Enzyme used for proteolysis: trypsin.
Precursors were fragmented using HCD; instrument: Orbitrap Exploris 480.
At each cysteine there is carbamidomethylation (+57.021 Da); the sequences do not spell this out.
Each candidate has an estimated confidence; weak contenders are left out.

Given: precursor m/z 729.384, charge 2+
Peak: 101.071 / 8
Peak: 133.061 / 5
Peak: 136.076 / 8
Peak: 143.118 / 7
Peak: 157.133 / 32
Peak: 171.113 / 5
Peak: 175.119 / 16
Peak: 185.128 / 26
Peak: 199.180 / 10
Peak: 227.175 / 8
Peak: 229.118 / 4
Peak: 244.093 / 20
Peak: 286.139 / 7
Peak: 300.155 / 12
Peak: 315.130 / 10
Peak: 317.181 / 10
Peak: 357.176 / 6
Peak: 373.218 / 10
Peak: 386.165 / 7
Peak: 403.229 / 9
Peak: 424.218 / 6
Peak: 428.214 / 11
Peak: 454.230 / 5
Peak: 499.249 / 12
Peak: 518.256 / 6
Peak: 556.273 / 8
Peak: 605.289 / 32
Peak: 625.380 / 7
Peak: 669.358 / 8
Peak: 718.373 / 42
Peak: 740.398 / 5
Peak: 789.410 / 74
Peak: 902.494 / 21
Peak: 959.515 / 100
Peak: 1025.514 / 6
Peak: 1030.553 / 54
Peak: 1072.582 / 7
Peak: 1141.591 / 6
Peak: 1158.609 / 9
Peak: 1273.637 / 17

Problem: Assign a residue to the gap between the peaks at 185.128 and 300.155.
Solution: The residue mass of aspartate (D) is 115.027, which matches the gap of 115.027.

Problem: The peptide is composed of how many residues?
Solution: 14 residues in total.

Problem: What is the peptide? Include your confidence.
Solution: ALDQAGLALSDIDR
Confidence: confident, 99%

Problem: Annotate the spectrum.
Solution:
mz,ion
101.071,imm. Q
143.118,internal-GL-CO
157.133,a2
171.113,internal-GL
175.119,y1
185.128,b2
229.118,internal-LD
244.093,internal-DQ
300.155,b3
315.130,internal-DQA
357.176,internal-LDQ
403.229,y3
428.214,b4
499.249,b5
518.256,y4
556.273,b6
605.289,y5
669.358,b7
718.373,y6
740.398,b8
789.410,y7
902.494,y8
959.515,y9
1030.553,y10
1141.591,y11-NH3
1158.609,y11
1273.637,y12

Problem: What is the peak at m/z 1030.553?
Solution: Assignment for m/z 1030.553: y10, i.e. the last 10 residues (AGLALSDIDR), charge 1+.